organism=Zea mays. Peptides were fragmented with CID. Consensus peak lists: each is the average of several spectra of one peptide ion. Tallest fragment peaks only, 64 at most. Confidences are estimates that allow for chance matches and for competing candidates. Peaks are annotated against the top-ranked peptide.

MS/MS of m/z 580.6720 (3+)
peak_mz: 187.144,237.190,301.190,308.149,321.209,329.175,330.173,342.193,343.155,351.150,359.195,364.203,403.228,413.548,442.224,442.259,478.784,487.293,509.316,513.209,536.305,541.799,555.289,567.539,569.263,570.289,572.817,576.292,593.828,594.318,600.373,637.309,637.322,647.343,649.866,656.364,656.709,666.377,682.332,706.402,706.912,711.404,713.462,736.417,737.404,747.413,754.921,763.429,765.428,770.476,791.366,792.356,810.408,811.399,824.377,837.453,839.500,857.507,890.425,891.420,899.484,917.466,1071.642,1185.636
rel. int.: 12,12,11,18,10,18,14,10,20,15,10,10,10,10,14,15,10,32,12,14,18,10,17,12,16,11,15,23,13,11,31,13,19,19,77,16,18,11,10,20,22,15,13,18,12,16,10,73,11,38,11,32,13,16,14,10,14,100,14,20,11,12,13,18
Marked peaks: y3 (359.20); y4 (487.29); y5 (600.37); y6 (713.46); y7 (770.48); y8 (857.51); y9++ (478.78); y10++ (536.31); y11 (1185.64); y12++ (649.87); y13++ (706.40); y14++ (763.43); b3 (329.18); b4 (442.26); y8-H2O (839.50); y14-NH3++ (754.92); a2 (187.14); a3 (301.19); internal-LND (343.16); internal-LNDV (442.22); y13++ isotope (706.91)
Peptide matches:
* TINILNDVSGIIKPSR 0.99
Chemical formula: C76H134N22O24
Monoisotopic mass: 1738.9941 Da
Explained intensity: 49%
Bond coverage: 12 of 15